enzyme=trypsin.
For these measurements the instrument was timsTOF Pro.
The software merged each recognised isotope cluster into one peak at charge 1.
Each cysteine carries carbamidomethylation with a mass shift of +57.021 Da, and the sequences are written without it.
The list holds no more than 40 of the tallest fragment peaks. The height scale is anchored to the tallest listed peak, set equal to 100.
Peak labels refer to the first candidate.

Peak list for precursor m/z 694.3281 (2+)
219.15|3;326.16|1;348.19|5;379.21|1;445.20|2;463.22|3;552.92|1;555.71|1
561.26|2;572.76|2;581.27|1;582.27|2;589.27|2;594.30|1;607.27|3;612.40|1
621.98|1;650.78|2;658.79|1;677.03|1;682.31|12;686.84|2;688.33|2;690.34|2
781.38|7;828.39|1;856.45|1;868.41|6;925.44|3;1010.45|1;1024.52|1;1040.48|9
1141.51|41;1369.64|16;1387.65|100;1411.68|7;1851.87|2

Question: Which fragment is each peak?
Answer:
| m/z | ion |
|---|---|
| 219.15 | a2 |
| 348.19 | b3 |
| 379.21 | y3 |
| 445.20 | b4-H2O |
| 463.22 | b4 |
| 581.27 | y5 |
| 589.27 | b6-H2O |
| 607.27 | b6 |
| 682.31 | y6 |
| 688.33 | b7-H2O |
| 781.38 | y7 |
| 868.41 | y8 |
| 925.44 | y9 |
| 1040.48 | y10 |
| 1141.51 | y11 |
| 1387.65 | precursor |

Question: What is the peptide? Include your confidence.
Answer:
* FVTDGSVTDSGFR [0.99]

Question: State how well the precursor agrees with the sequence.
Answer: The m/z calculates to 694.3281, so the error is +0.1 ppm.

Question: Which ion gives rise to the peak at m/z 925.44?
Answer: The peak at m/z 925.44 belongs to y9, i.e. the last 9 residues (GSVTDSGFR), charge 1+.

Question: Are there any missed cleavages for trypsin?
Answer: The peptide contains none.